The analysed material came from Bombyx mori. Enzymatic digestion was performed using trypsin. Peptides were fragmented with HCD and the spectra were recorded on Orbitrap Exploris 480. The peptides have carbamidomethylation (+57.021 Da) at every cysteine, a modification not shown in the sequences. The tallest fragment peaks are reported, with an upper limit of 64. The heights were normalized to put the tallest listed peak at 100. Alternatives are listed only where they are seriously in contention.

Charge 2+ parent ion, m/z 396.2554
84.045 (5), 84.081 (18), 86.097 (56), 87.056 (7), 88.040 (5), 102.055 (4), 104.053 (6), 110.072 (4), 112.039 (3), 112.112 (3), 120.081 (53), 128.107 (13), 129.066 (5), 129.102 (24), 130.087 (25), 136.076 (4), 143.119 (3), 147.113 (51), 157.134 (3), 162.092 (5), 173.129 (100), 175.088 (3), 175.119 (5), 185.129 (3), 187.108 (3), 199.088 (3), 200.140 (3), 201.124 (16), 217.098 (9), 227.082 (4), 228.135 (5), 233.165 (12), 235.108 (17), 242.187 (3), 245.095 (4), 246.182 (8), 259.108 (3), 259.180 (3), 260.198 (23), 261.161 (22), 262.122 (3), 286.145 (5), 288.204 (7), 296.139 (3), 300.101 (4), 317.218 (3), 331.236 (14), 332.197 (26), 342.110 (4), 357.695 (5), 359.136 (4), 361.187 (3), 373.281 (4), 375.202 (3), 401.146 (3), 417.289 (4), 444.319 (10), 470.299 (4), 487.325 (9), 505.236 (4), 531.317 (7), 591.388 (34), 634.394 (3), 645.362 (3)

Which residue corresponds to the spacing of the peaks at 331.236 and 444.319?
A difference of 113.083 is observed; it matches leucine or isoleucine (L/I), residue mass 113.084.

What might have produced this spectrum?
SLFLAIK (confident, 99%)

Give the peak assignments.
84.081: immonium K-NH3
86.097: immonium L/I
120.081: immonium F
129.102: y_1-H2O
130.087: y_1-NH3
147.113: y_1
157.134: internal-LA-CO
173.129: a_2
185.129: internal-LA
201.124: b_2
233.165: internal-LF-CO
242.187: y_2-H2O
260.198: y_2
261.161: internal-LF
331.236: y_3
332.197: internal-FLA
444.319: y_4
591.388: y_5

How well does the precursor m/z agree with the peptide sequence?
Compared with the calculated m/z (396.2549), the error amounts to +1.2 ppm.

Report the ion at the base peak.
The peak at m/z 173.129 comes from a_2, that is, the first 2 residues (SL), charge 1+, minus CO.

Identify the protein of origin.
Small ribosomal subunit protein uS7 domain-containing protein (A0A8R1WKA8), residues 175 to 181.